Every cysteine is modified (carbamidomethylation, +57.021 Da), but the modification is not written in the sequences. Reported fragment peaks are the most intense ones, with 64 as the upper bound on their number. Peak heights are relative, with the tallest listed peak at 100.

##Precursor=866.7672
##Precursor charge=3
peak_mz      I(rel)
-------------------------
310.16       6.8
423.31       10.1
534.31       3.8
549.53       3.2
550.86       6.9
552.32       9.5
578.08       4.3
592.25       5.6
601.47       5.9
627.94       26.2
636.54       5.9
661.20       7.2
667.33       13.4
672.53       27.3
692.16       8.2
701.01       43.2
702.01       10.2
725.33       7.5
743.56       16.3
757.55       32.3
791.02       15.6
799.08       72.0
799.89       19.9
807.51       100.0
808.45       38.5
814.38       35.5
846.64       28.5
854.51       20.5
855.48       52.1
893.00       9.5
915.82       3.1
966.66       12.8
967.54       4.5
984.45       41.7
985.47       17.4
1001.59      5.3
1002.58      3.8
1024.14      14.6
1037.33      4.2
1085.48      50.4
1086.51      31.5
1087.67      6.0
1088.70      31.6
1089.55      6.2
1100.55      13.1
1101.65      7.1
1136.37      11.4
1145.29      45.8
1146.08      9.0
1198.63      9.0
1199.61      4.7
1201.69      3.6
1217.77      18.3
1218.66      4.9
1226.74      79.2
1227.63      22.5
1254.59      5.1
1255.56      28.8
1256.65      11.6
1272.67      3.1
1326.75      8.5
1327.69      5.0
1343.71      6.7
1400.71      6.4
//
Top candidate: AQLAKNAKTSSNGENVHLGSGDGQSK
Confidence: probable, 90%
Molecular formula: C105H176N36O41
Precursor mass error: +0.2 ppm
Bonds covered: 7 of 25
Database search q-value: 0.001
Protein match: Zinc finger protein 410 (ZNF410, Q86VK4)
Protein positions: 182-207
Species: Homo sapiens
Measured neutral mass: 2597.280 Da
Residues the ladder does not order: A1-K8, T9-S11, N12-G13, N15-V16, H17-G21, D22-S25
Peaks accounted for: 534.31 y5, 1198.63 y12, 592.25 y18^3, 1100.55 b11, 550.86 b11^2, 636.54 b13^2, 1400.71 b14, 701.01 b14^2, 807.51 b16^2, 1226.74 b25^2, 661.20 y7-NH3, 1024.14 b21-H2O^2, 1217.77 b25-H2O^2, 1101.65 b11 isotope, 1199.61 y12 isotope

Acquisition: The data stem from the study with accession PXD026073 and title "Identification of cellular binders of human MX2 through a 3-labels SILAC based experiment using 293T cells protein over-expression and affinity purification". The specimen is from Homo sapiens. Experimental condition: strain: 293T; material: cell lysate; extract: streptavidin affinity purification. The protease used was trypsin. Which instrument? LTQ Orbitrap Velos. Expect fragment mass errors of up to 0.5 m/z.